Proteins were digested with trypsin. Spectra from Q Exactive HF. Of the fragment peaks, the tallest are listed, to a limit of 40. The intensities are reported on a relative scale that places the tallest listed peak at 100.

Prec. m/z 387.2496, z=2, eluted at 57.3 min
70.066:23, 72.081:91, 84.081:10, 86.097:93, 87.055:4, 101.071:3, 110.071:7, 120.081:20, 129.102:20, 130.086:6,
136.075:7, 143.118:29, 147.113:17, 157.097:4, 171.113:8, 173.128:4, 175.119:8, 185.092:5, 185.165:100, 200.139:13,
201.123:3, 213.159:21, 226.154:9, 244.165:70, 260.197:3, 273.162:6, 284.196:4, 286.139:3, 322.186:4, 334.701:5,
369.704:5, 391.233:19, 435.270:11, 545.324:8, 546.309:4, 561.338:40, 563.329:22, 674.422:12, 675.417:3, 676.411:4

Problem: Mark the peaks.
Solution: 147.113 -> y(1) | 244.165 -> y(2) | 391.233 -> y(3) | 561.338 -> y(5) | 674.422 -> y(6) | 213.159 -> b(2) | 129.102 -> y(1)-H2O | 130.086 -> y(1)-NH3 | 226.154 -> y(2)-H2O | 185.165 -> a(2) | 143.118 -> internal LG-CO | 171.113 -> internal LG | 284.196 -> internal LGI | 70.066 -> immonium P | 72.081 -> immonium V | 84.081 -> immonium K-NH3 | 86.097 -> immonium L/I | 120.081 -> immonium F

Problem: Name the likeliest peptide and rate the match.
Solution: VLGIFPK
Confidence: firm, 99%

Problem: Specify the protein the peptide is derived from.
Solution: Cleft lip and palate associated transmembrane protein (100117943, A0A7M7G3N2), residues 445 to 451.

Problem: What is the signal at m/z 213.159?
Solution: You are looking at b(2) at m/z 213.159, which corresponds to the first 2 residues (VL), charge 1+.